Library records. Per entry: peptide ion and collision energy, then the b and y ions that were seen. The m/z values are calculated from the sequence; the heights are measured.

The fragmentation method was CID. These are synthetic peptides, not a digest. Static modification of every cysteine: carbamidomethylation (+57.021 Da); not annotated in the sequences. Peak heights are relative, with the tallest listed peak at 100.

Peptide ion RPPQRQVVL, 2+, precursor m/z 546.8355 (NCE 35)
231.170,8 "y2"
240.140,1 "b4 2+"
254.161,8 "b2"
318.190,18 "b5 2+"
330.239,1 "y3"
351.214,2 "b3"
371.732,1 "y6 2+"
382.220,19 "b6 2+"
420.259,6 "y7 2+"
431.754,24 "b7 2+"
468.785,42 "y8 2+"
479.272,8 "b4"
481.288,100 "b8 2+"
614.398,3 "y5"
635.374,12 "b5"
742.457,4 "y6"
763.432,1 "b6"
839.510,22 "y7"
862.501,1 "b7"
936.562,95 "y8"
961.569,1 "b8"

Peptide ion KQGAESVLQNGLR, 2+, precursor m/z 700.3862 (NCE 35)
257.161,8 "b2"
288.203,4 "y2"
301.151,1 "b6 2+"
314.182,2 "b3"
345.224,13 "y3"
385.219,4 "b4"
400.243,5 "y7 2+"
407.227,2 "b8 2+"
459.267,25 "y4"
471.256,1 "b9 2+"
508.280,1 "y9 2+"
514.262,18 "b5"
528.278,1 "b10 2+"
572.309,6 "y11 2+"
587.326,42 "y5"
601.294,7 "b6"
613.330,2 "b12 2+"
636.339,47 "y12 2+"
799.478,24 "y7"
813.446,15 "b8"
886.510,59 "y8"
941.505,10 "b9"
1015.553,37 "y9"
1055.548,3 "b10"
1086.590,15 "y10"
1112.569,4 "b11"
1143.612,100 "y11"
1225.654,8 "b12"
1271.670,35 "y12"

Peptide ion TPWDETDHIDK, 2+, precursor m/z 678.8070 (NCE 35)
199.108,4 "b2"
262.140,14 "y2"
314.158,2 "y5 2+"
375.224,16 "y3"
385.187,12 "b3"
429.204,4 "y7 2+"
491.699,12 "b8 2+"
500.214,23 "b4"
512.283,40 "y4"
548.241,8 "b9 2+"
579.757,86 "y9 2+"
605.754,26 "b10 2+"
627.310,16 "y5"
628.283,100 "y10 2+"
629.257,14 "b5"
728.357,26 "y6"
730.304,5 "b6"
845.331,34 "b7"
857.400,37 "y7"
972.427,52 "y8"
982.390,15 "b8"
1095.474,25 "b9"
1158.506,34 "y9"
1210.501,18 "b10"
1255.559,1 "y10"

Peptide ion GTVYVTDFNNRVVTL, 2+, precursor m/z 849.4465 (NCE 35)
233.150,1 "y2"
258.145,1 "b3"
332.218,4 "y3"
408.240,1 "y7 2+"
421.208,3 "b4"
431.286,3 "y4"
520.277,6 "b5"
539.288,1 "y9 2+"
587.388,5 "y5"
621.324,5 "b6"
634.307,28 "b11 2+"
639.346,1 "y11 2+"
683.841,75 "b12 2+"
701.430,9 "y6"
720.878,10 "y12 2+"
733.375,100 "b13 2+"
736.351,6 "b7"
770.412,7 "y13 2+"
783.899,81 "b14 2+"
815.473,11 "y7"
820.936,2 "y14 2+"
883.420,5 "b8"
962.542,10 "y8"
997.463,3 "b9"
1077.569,13 "y9"
1111.505,3 "b10"
1178.616,25 "y10"
1267.607,18 "b11"
1277.685,7 "y11"
1366.675,26 "b12"
1440.748,2 "y12"
1465.743,50 "b13"
1539.817,1 "y13"
1566.791,1 "b14"

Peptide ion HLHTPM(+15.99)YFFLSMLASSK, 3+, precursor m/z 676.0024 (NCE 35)
234.145,6 "y2"
245.132,1 "b4 2+"
251.150,2 "b2"
253.153,1 "y5 2+"
318.673,1 "y6 2+"
321.177,27 "y3"
362.189,1 "y7 2+"
367.176,13 "b6 2+"
388.209,1 "b3"
392.214,18 "y4"
418.731,6 "y8 2+"
489.257,5 "b4"
492.265,4 "y9 2+"
505.298,24 "y5"
522.242,81 "b8 2+"
595.776,82 "b9 2+"
636.339,28 "y6"
647.331,11 "y11 2+"
652.318,73 "b10 2+"
695.834,15 "b11 2+"
720.849,3 "y12 2+"
723.371,80 "y7"
733.345,6 "b6"
769.375,20 "y13 2+"
817.897,45 "b13 2+"
836.455,54 "y8"
853.415,100 "b14 2+"
888.428,12 "y15 2+"
896.931,21 "b15 2+"
940.447,8 "b16 2+"
944.970,2 "y16 2+"
983.523,58 "y9"
1043.477,7 "b8"
1130.591,11 "y10"
1190.545,3 "b9"
1293.655,4 "y11"
1303.629,1 "b10"

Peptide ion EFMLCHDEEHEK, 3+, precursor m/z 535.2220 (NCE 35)
207.111,1 "y3 2+"
276.155,2 "y2"
277.118,2 "b2"
336.153,3 "y5 2+"
393.667,6 "y6 2+"
408.159,1 "b3"
413.214,30 "y3"
467.183,1 "b7 2+"
531.705,1 "b8 2+"
542.212,72 "y8 2+"
542.257,72 "y4"
596.226,8 "b9 2+"
598.754,100 "y9 2+"
664.274,90 "y10 2+"
664.755,90 "b10 2+"
671.299,6 "y5"
681.273,2 "b5"
729.277,10 "b11 2+"
737.808,1 "y11 2+"
786.326,3 "y6"
818.332,1 "b6"
923.385,1 "y7"
933.359,1 "b7"
1062.402,1 "b8"
1327.541,1 "y10"

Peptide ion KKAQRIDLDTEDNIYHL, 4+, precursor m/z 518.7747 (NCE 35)
216.616,1 "y3 2+"
242.498,1 "b6 3+"
257.197,1 "b2"
269.161,2 "y2"
273.158,3 "y4 2+"
306.701,1 "b5 2+"
318.535,1 "b8 3+"
328.234,1 "b3"
330.179,3 "y5 2+"
356.877,1 "b9 3+"
387.693,5 "y6 2+"
390.559,6 "b10 3+"
420.756,1 "b7 2+"
432.224,50 "y3"
433.574,18 "b11 3+"
452.214,1 "y7 2+"
456.293,1 "b4"
471.916,23 "b12 3+"
477.298,1 "b8 2+"
502.738,2 "y8 2+"
509.930,100 "b13 3+"
534.812,5 "b9 2+"
539.602,1 "y13 3+"
545.308,9 "y4"
547.625,68 "b14 3+"
560.251,1 "y9 2+"
582.288,1 "y14 3+"
585.336,7 "b10 2+"
601.979,3 "b15 3+"
605.967,1 "y15 3+"
612.394,1 "b5"
616.793,1 "y10 2+"
647.666,3 "b16 3+"
648.666,5 "y16 3+"
649.857,17 "b11 2+"
659.351,6 "y5"
674.307,1 "y11 2+"
707.370,9 "b12 2+"
764.392,40 "b13 2+"
774.378,6 "y6"
820.934,1 "b14 2+"
840.505,1 "b7"
902.465,1 "b15 2+"
903.421,1 "y7"
908.447,1 "y15 2+"
953.589,1 "b8"
1004.468,1 "y8"
1068.616,1 "b9"

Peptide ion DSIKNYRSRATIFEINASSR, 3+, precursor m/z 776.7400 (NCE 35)
262.151,4 "y2"
316.150,3 "b3"
324.177,1 "y6 2+"
349.183,6 "y3"
361.179,1 "b6 2+"
420.220,11 "y4"
439.230,2 "b7 2+"
444.245,5 "b4"
462.233,3 "y8 2+"
482.746,3 "b8 2+"
534.263,31 "y5"
558.288,8 "b5"
560.797,24 "b9 2+"
569.299,3 "y10 2+"
596.315,8 "b10 2+"
646.839,8 "b11 2+"
647.347,99 "y6"
682.868,12 "y12 2+"
703.381,9 "b12 2+"
721.352,14 "b6"
726.384,78 "y13 2+"
776.390,1 "y7"
776.915,1 "b13 2+"
804.434,7 "y14 2+"
841.436,100 "b14 2+"
877.453,61 "b7"
885.966,10 "y15 2+"
897.979,29 "b15 2+"
923.458,87 "y8"
942.987,15 "y16 2+"
955.000,49 "b16 2+"
964.485,6 "b8"
990.518,36 "b17 2+"
1007.035,15 "y17 2+"
1034.035,10 "b18 2+"
1036.542,24 "y9"
1063.577,16 "y18 2+"
1077.551,28 "b19 2+"
1120.586,5 "b9"
1137.590,20 "y10"
1191.623,3 "b10"
1208.627,27 "y11"
1292.671,1 "b11"
1364.728,1 "y12"
1405.755,1 "b12"
1451.760,1 "y13"
1607.861,1 "y14"

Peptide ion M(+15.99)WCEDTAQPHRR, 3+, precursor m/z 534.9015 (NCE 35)
166.114,1 "y2 2+"
175.119,2 "y1"
234.643,1 "y3 2+"
283.169,3 "y4 2+"
331.220,1 "y2"
334.122,6 "b2"
347.199,2 "y5 2+"
382.717,2 "y6 2+"
433.241,25 "y7 2+"
468.279,1 "y3"
490.755,9 "y8 2+"
494.153,5 "b3"
555.276,31 "y9 2+"
565.332,1 "y4"
623.195,1 "b4"
635.291,100 "y10 2+"
636.742,11 "b10 2+"
693.390,1 "y5"
714.793,2 "b11 2+"
728.331,17 "y11 2+"
738.222,7 "b5"
764.427,1 "y6"
839.270,1 "b6"
865.475,1 "y7"
910.307,1 "b7"
1038.366,1 "b8"

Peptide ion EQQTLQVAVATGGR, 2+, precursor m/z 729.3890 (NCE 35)
232.140,2 "y2"
258.108,4 "b2"
289.162,13 "y3"
316.180,1 "y7 2+"
386.167,2 "b3"
390.210,33 "y4"
461.247,100 "y5"
486.285,1 "y10 2+"
487.215,3 "b4"
560.315,40 "y6"
600.299,18 "b5"
600.838,18 "y12 2+"
631.352,72 "y7"
664.868,2 "y13 2+"
730.421,1 "y8"
827.426,13 "b7"
858.479,73 "y9"
898.463,11 "b8"
971.563,16 "y10"
997.531,25 "b9"
1068.568,12 "b10"
1072.611,14 "y11"
1169.616,8 "b11"
1200.670,11 "y12"
1226.638,1 "b12"
1283.659,1 "b13"
1328.728,1 "y13"

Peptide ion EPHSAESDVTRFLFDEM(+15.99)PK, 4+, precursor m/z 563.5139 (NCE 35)
196.104,1 "y3 2+"
226.100,1 "b4 2+"
227.103,1 "b2"
244.166,2 "y2"
318.139,6 "y5 2+"
326.140,3 "b6 2+"
364.162,1 "b3"
391.673,18 "y6 2+"
400.202,3 "y9 3+"
427.170,7 "b8 2+"
448.215,4 "y7 2+"
451.194,2 "b4"
466.908,16 "y11 3+"
476.704,6 "b9 2+"
490.572,6 "b13 3+"
505.250,14 "y12 3+"
520.244,14 "y4"
522.231,7 "b5"
527.228,8 "b10 2+"
534.261,31 "y13 3+"
539.595,10 "b14 3+"
577.275,2 "y14 3+"
577.937,2 "b15 3+"
599.800,10 "y9 2+"
600.954,4 "y15 3+"
605.278,1 "b11 2+"
620.951,2 "b16 3+"
635.271,35 "y5"
650.324,100 "y10 2+"
651.273,32 "b6"
669.963,45 "b17 3+"
675.651,6 "y17 3+"
678.813,11 "b12 2+"
699.858,54 "y11 2+"
702.314,8 "b18 3+"
708.002,5 "y18 3+"
735.355,10 "b13 2+"
738.305,8 "b7"
757.371,33 "y12 2+"
782.339,28 "y6"
800.887,29 "y13 2+"
808.889,4 "b14 2+"
853.332,3 "b8"
865.409,3 "y14 2+"
866.402,3 "b15 2+"
895.423,1 "y7"
900.927,2 "y15 2+"
930.924,1 "b16 2+"
944.443,1 "y16 2+"
952.401,1 "b9"
1042.491,1 "y8"
1052.968,1 "b18 2+"

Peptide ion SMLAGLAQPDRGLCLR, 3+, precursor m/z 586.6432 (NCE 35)
175.119,1 "y1"
219.080,13 "b2"
224.620,1 "y3 2+"
281.163,1 "y4 2+"
288.203,1 "y2"
332.164,12 "b3"
387.724,2 "y6 2+"
403.201,14 "b4"
445.237,1 "y7 2+"
448.234,1 "y3"
460.222,3 "b5"
493.764,20 "y8 2+"
557.793,32 "y9 2+"
561.318,6 "y4"
570.795,4 "b11 2+"
573.307,13 "b6"
593.311,44 "y10 2+"
599.306,2 "b12 2+"
618.339,1 "y5"
644.344,6 "b7"
649.854,15 "y11 2+"
655.848,1 "b13 2+"
678.364,95 "y12 2+"
713.883,77 "y13 2+"
770.425,100 "y14 2+"
772.402,10 "b8"
774.440,2 "y6"
792.405,1 "b15 2+"
835.945,1 "y15 2+"
869.455,1 "b9"
889.467,1 "y7"
984.482,1 "b10"
986.520,1 "y8"
1197.604,1 "b12"

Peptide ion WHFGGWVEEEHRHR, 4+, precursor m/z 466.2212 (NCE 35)
175.119,4 "y1"
202.451,1 "y4 3+"
234.643,2 "y3 2+"
236.111,1 "b3 2+"
245.465,2 "y5 3+"
264.621,1 "b4 2+"
288.479,2 "y6 3+"
303.173,8 "y4 2+"
312.178,1 "y2"
324.146,7 "b2"
331.493,3 "y7 3+"
364.516,32 "y8 3+"
367.694,3 "y5 2+"
386.172,20 "b6 2+"
426.543,4 "y9 3+"
432.215,27 "y6 2+"
435.706,18 "b7 2+"
445.550,4 "y10 3+"
471.214,1 "b3"
496.736,100 "y7 2+"
500.227,3 "b8 2+"
513.580,13 "y12 3+"
517.569,1 "b12 3+"
528.235,4 "b4"
546.271,73 "y8 2+"
559.266,9 "y13 3+"
563.255,5 "b13 3+"
564.749,1 "b9 2+"
585.257,7 "b5"
605.338,1 "y4"
629.270,1 "b10 2+"
639.310,3 "y9 2+"
667.821,2 "y10 2+"
696.332,2 "y11 2+"
697.799,1 "b11 2+"
734.380,1 "y5"
771.336,30 "b6"
838.395,1 "y13 2+"
844.379,1 "b13 2+"
863.423,1 "y6"
870.405,3 "b7"
999.447,1 "b8"
1257.532,1 "b10"

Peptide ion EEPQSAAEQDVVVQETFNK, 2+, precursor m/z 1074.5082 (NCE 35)
356.145,1 "b3"
408.224,1 "y3"
484.204,1 "b4"
509.272,3 "y4"
532.293,1 "y9 2+"
571.236,1 "b5"
638.314,6 "y5"
642.273,3 "b6"
713.310,3 "b7"
718.357,1 "y12 2+"
753.875,1 "y13 2+"
766.373,15 "y6"
789.394,1 "y14 2+"
832.910,1 "y15 2+"
842.353,2 "b8"
865.441,19 "y7"
896.939,1 "y16 2+"
945.466,100 "y17 2+"
964.510,15 "y8"
970.411,2 "b9"
1009.987,1 "y18 2+"
1063.578,3 "y9"
1085.438,1 "b10"
1178.605,7 "y10"
1184.507,5 "b11"
1283.575,7 "b12"
1306.664,8 "y11"
1382.643,7 "b13"
1435.706,10 "y12"
1506.743,15 "y13"
1510.702,2 "b14"
1577.781,4 "y14"
1639.745,3 "b15"
1664.813,4 "y15"
1740.792,1 "b16"
1792.871,1 "y16"
1887.861,1 "b17"
1889.924,1 "y17"